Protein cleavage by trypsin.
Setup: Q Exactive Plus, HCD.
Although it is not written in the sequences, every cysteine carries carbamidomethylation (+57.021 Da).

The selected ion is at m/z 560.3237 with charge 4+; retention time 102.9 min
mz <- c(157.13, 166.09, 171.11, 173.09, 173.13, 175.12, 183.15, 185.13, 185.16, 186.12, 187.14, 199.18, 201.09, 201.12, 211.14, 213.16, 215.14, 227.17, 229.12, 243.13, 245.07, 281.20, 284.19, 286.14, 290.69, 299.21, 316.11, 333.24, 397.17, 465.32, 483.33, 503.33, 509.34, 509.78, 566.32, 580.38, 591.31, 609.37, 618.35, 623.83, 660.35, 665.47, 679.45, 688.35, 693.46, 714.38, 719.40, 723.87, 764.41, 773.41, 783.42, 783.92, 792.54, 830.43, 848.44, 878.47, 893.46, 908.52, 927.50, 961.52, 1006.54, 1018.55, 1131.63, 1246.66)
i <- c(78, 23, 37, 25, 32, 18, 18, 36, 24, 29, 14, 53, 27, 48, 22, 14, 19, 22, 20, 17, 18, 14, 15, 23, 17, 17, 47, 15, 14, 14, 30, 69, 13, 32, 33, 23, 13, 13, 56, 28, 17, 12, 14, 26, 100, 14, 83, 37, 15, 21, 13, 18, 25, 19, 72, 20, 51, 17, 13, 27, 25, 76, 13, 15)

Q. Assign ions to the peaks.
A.
503.33,y4
618.35,y5
719.40,y6
848.44,y7
961.52,y8
1018.55,y9
509.78,y9(2+)
1131.63,y10
566.32,y10(2+)
1246.66,y11
623.83,y11(2+)
688.35,y12(2+)
723.87,y13(2+)
773.41,y14(2+)
878.47,y16(2+)
185.13,b2
483.33,b5
580.38,b6
290.69,b6(2+)
693.46,b7
792.54,b8
830.43,y7-H2O
764.41,y14-H2O(2+)
465.32,b5-H2O
157.13,a2
665.47,a7
171.11,LG internal
173.09,AE-CO internal
173.13,SL-CO internal
183.15,LP-CO internal
185.16,LV-CO internal
186.12,GK internal
201.09,AE internal
201.12,SL internal
211.14,LP internal
213.16,LV internal
215.14,LQ[Deamidated]-CO internal
229.12,DL internal
243.13,LQ[Deamidated] internal
245.07,ED internal
284.19,LVA internal
286.14,DLG internal
299.21,LGK internal
316.11,AED internal

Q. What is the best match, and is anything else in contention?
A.
  ALGKLPLVAEDLGLQ[Deamidated]TDSLRK - 0.99

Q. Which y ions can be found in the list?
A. y4, y5, y6, y7, y8, y9, y10, y11, y12, y13, y14 and y16.